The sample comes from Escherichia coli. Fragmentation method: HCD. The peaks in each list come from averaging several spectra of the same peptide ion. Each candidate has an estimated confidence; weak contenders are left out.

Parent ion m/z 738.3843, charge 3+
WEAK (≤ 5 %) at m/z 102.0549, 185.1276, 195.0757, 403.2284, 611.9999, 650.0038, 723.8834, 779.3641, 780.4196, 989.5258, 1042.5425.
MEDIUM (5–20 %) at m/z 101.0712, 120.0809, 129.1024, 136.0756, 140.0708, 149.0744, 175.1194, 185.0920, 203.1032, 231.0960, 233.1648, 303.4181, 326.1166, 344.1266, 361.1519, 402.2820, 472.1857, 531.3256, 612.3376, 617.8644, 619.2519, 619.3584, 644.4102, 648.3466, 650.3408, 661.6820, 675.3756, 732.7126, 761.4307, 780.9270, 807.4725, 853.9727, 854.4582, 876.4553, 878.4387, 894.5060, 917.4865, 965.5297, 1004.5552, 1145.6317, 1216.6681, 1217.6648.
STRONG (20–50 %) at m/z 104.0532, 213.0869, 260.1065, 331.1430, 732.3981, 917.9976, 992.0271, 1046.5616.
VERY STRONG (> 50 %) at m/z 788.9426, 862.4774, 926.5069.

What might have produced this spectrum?
ETMQFLNDRLASYLEKVR
Confidence: high

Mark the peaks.
175.1194 -> y1+, 402.2820 -> y3+, 531.3256 -> y4+, 644.4102 -> y5+, 807.4725 -> y6+, 894.5060 -> y7+, 965.5297 -> y8+, 617.8644 -> y10++, 675.3756 -> y11++, 732.3981 -> y12++, 788.9426 -> y13++, 862.4774 -> y14++, 926.5069 -> y15++, 992.0271 -> y16++, 661.6820 -> y16+++, 1042.5425 -> y17++, 231.0960 -> b2+, 723.8834 -> y12-NH3++, 780.4196 -> y13-NH3++, 853.9727 -> y14-NH3++, 917.4865 -> y15-H2O++, 917.9976 -> y15-NH3++, 213.0869 -> b2-H2O+, 344.1266 -> b3-H2O+, 472.1857 -> b4-H2O+, 619.2519 -> b5-H2O+, 102.0549 -> a1+, 203.1032 -> a2+, 732.7126 -> parent-NH3+++, 185.1276 -> internal LA, 260.1065 -> internal MQ, 361.1519 -> internal TMQ, 101.0712 -> immonium Q, 104.0532 -> immonium M, 120.0809 -> immonium F, 136.0756 -> immonium Y, 780.9270 -> y13-NH3++ isotope